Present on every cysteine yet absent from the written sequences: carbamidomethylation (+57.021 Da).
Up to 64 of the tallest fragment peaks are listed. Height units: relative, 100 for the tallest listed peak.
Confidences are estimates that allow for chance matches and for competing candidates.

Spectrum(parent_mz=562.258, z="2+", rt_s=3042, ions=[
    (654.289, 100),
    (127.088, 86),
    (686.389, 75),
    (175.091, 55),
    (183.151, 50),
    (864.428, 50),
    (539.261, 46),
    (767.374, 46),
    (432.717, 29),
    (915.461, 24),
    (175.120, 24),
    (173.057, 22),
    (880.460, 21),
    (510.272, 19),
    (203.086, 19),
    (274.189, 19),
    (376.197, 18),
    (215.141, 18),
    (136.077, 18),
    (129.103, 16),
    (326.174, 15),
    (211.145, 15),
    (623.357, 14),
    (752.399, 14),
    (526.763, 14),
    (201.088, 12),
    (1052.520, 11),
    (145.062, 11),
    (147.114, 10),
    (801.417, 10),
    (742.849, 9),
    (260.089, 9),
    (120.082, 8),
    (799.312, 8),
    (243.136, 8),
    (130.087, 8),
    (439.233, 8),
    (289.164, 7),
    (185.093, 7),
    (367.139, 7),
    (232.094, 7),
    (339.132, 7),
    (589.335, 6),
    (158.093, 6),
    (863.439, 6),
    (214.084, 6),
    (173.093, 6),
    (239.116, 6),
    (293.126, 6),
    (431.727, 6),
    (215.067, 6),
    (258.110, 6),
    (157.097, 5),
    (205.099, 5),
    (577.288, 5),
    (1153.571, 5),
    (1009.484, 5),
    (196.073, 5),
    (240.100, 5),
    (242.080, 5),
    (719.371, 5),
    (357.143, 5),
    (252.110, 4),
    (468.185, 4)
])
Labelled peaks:
136.077: imm. Y
145.062: a2
158.093: y1-NH3
173.057: b2
175.120: y1
232.094: a3
242.080: b3-H2O
260.089: b3
289.164: y3
326.174: internal PID
339.132: b4-H2O
357.143: b4
376.197: y4
432.717: y8^2
539.261: y5
654.289: y6
767.374: y7
864.428: y8
Candidate: N[Deamidated]GSPIDYSGGR
Chance of being right: 0.98
Lower-ranked matches: none
Modifications: deamidation on N1
Cleavages seen: 8 of 10
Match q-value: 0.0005
Order not fixed by the main ion series: N1-G2

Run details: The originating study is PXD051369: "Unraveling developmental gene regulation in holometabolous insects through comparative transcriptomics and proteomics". Sample origin: Bombyx mori. Developmental time course of the silkworm Bombyx mori covering egg, larval, pupal and adult stages, profiled by paired proteomics and 3' RNA-seq from the same whole-animal samples. Five pooled replicates per timepoint were measured by label-free single-shot proteomics to characterise stage-specific protein dynamics and compare them with transcripts and with Drosophila melanogaster. The sample: material: whole animal; time: egg, freshly laid (white); stage: egg. Cleavage enzyme: trypsin. Instrument: Orbitrap Exploris 480; fragmentation: HCD.